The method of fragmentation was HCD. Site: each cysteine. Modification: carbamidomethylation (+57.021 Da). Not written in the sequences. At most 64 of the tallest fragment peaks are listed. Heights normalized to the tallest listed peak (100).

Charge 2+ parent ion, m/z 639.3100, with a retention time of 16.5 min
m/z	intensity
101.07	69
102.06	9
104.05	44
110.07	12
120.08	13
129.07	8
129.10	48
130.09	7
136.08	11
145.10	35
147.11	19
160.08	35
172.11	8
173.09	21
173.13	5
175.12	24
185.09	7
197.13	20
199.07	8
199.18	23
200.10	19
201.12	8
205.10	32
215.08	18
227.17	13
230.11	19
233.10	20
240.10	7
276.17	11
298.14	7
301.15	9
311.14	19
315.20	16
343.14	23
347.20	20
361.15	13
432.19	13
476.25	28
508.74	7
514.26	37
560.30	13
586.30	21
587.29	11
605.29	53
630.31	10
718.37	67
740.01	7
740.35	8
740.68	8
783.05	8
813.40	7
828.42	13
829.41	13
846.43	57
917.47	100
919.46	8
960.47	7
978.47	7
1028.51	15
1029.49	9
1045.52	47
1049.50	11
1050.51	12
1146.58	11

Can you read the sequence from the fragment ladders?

The precursor sits at m/z 639.3100 with charge 2+, so the neutral mass is 1276.605 Da.

Starting from water plus a proton (19.018), the y series reads from the C-terminus:
y1 175.12: +156.10 = R
y2 276.17: +101.05 = T
y3 347.20: +71.03 = A
y4 476.25: +129.05 = E
y5 605.29: +129.04 = E
y6 718.37: +113.08 = L/I
y7 846.43: +128.06 = Q
y8 917.47: +71.04 = A
y9 1045.52: +128.05 = Q
y10 1146.58: +101.06 = T
From the final y ion to the full peptide (MH+): 131.03 = M

b series (read from the N-terminus; start 1.007, a proton):
b2 233.10: +232.09 = tentatively M + T, order unknown
b3 361.15: +128.05 = Q
b4 432.19: +71.04 = A

The peptide in the match is MTQAQLEEATR, at 1276.608 Da by calculation. These steps cannot tell L from I.

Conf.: 99%
Peaks accounted for:
101.07  immonium Q
102.06  immonium E
104.05  immonium M
145.10  AT-CO internal
172.11  QA-CO internal
173.09  AT internal
175.12  y(1)
200.10  QA internal
205.10  a(2)
215.08  b(2)-H2O
230.11  TQ internal
233.10  b(2)
276.17  y(2)
301.15  TQA internal
343.14  b(3)-H2O
347.20  y(3)
361.15  b(3)
432.19  b(4)
476.25  y(4)
514.26  y(9)-H2O²⁺
605.29  y(5)
630.31  precursor-H2O²⁺
718.37  y(6)
828.42  y(7)-H2O
829.41  y(7)-NH3
846.43  y(7)
917.47  y(8)
1028.51  y(9)-NH3
1045.52  y(9)
1146.58  y(10)